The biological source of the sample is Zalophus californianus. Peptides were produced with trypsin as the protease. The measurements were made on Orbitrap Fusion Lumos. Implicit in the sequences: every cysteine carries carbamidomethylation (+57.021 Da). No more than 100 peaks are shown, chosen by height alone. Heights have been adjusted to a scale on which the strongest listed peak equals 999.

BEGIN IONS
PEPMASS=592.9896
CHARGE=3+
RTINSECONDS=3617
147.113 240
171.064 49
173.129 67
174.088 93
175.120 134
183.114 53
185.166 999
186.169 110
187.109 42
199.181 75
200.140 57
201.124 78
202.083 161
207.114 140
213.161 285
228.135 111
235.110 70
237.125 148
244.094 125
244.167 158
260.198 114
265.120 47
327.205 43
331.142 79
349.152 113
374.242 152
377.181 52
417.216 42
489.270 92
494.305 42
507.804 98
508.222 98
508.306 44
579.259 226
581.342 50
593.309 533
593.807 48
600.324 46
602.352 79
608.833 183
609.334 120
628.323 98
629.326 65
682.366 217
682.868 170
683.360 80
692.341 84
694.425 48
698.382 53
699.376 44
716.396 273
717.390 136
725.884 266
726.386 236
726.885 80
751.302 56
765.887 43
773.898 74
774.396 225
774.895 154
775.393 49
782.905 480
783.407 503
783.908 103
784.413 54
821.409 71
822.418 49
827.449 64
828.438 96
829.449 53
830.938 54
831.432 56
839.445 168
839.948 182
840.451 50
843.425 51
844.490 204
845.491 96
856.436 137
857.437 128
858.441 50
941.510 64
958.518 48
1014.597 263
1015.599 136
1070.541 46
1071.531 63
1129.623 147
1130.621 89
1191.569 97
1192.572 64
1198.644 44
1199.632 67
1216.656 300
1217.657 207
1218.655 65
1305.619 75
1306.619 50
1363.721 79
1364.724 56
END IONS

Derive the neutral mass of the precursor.
The value is 1775.947 Da, the product of (m/z − 1.00728) and 3.

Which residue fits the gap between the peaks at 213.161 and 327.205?
A gap of 114.044 fits asparagine (N), residue mass 114.043.

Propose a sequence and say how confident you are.
- VLNSFSDGLKNLDNLK, 0.99

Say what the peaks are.
m/z 185.166: a2
m/z 783.407: y14++ 13C
m/z 782.905: y14++
m/z 1216.656: y11
m/z 213.161: b2
m/z 716.396: y6
m/z 725.884: y13++
m/z 1014.597: y9
m/z 147.113: y1
m/z 726.386: y13++ 13C
m/z 774.396: y14-NH3++
m/z 682.366: y12++
m/z 1217.657: y11 13C
m/z 844.490: y7
m/z 608.833: y11++
m/z 839.948: y15++ 13C
m/z 682.868: y12++ 13C
m/z 839.445: y15++
m/z 202.083: int NS
m/z 774.895: y14-NH3++ 13C
m/z 374.242: y3
m/z 1129.623: y10
m/z 207.114: int SF-CO
m/z 1015.599: y9 13C
m/z 609.334: y11++ 13C
m/z 260.198: y2
m/z 349.152: int NSF
m/z 228.135: int LN
m/z 186.169: a2 13C
m/z 783.908: y14++ 13C2
m/z 507.804: y9++
m/z 845.491: y7 13C
m/z 174.088: int NS-CO
m/z 489.270: y4
m/z 1130.621: y10 13C
m/z 726.885: y13++ 13C2
m/z 602.352: y5
m/z 331.142: int NSF-H2O
m/z 1363.721: y12
m/z 773.898: y14-H2O++
m/z 235.110: int SF
m/z 1199.632: y11-NH3
m/z 1218.655: y11 13C2
m/z 200.140: int LN-CO
m/z 831.432: y15-NH3++ 13C
m/z 1364.724: y12 13C
m/z 784.413: y14++ 13C3
m/z 830.938: y15-NH3++
m/z 698.382: y6-H2O
m/z 840.451: y15++ 13C2
m/z 775.393: y14-NH3++ 13C2
m/z 600.324: y11-NH3++
m/z 1198.644: y11-H2O
m/z 508.306: y9++ 13C
m/z 699.376: y6-NH3
m/z 327.205: b3